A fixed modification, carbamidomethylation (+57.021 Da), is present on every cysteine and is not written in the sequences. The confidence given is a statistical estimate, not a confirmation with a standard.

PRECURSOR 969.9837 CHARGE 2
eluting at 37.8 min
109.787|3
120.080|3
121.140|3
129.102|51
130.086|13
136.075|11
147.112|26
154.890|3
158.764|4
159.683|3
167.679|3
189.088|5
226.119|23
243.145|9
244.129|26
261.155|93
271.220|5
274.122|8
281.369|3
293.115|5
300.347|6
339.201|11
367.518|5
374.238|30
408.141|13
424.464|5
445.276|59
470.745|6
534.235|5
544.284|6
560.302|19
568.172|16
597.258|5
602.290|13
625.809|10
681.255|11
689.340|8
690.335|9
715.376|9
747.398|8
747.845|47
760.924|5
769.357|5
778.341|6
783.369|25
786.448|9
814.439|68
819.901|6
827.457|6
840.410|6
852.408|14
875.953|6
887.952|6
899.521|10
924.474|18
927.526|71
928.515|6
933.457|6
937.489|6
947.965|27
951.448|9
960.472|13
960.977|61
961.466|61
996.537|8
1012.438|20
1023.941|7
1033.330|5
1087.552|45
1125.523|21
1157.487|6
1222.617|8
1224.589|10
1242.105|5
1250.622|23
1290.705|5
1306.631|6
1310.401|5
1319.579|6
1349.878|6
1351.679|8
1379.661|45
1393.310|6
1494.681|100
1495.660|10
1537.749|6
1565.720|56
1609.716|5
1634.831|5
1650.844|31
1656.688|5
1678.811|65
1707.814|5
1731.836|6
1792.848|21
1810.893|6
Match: TSQERLVLCYEDALNK
Match probability: 99%
Molecular formula: C82H135N23O29S
Calculated mass: 1937.9517 Da
Mass error: +0.6 ppm
Precursor neutral mass: 1937.953 Da
Identified fragments: y1 (147.11) | y2 (261.16) | y3 (374.24) | y4 (445.28) | y5 (560.30) | y6 (689.34) | y7 (852.41) | y8 (1012.44) | y9 (1125.52) | y10 (1224.59) | y12(2+) (747.40) | y14(2+) (875.95) | b2 (189.09) | b5 (602.29) | b6 (715.38) | b7 (814.44) | b8 (927.53) | b9 (1087.55) | b9(2+) (544.28) | b10 (1250.62) | b10(2+) (625.81) | b11 (1379.66) | b11(2+) (690.34) | b12 (1494.68) | b12(2+) (747.85) | b13 (1565.72) | b13(2+) (783.37) | b14 (1678.81) | b15 (1792.85) | y1-H2O (129.10) | y1-NH3 (130.09) | y2-H2O (243.15) | y2-NH3 (244.13) | a7 (786.45) | a10 (1222.62) | parent-H2O(2+) (960.98) | parent-NH3(2+) (961.47) | internal LC (274.12) | internal YE (293.12) | internal YED (408.14) | internal CYED (568.17) | Imm-Y (136.08)

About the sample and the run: Experimental condition: run type: standard. The spectra were recorded with HCD fragmentation. These are synthetic peptides, not a digest.